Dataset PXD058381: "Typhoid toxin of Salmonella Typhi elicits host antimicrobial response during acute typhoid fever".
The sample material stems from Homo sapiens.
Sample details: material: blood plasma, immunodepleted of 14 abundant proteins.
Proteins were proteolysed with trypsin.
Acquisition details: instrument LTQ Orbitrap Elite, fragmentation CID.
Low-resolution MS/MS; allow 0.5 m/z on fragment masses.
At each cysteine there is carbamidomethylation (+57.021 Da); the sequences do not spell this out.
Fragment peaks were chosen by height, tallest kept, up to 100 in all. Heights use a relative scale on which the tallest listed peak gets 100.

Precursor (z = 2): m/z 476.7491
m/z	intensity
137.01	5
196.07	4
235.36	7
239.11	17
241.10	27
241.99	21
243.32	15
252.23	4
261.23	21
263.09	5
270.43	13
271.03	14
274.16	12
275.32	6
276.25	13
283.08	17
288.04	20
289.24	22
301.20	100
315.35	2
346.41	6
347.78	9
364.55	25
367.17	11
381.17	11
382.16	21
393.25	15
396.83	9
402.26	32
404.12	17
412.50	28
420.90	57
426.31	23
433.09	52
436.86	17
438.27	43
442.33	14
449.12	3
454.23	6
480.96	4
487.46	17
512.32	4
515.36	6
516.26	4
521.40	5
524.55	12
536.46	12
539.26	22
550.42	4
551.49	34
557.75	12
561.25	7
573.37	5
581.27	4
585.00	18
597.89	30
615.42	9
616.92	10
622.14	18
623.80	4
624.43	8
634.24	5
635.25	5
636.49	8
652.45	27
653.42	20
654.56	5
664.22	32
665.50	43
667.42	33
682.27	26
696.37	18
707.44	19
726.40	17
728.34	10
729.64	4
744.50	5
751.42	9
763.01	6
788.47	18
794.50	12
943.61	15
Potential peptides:
1. [Formyl]-MEILHPGK	fair
Observed mass: 951.484 Da
Assigned peaks: 261.23 [a2], 271.03 [b2-H2O], 276.25 [y5(2+)], 289.24 [b2], 301.20 [y3], 402.26 [b3], 438.27 [y4], 515.36 [b4], 551.49 [y5], 634.24 [b5-H2O], 652.45 [b5], 664.22 [y6], 788.47 [b7-H2O]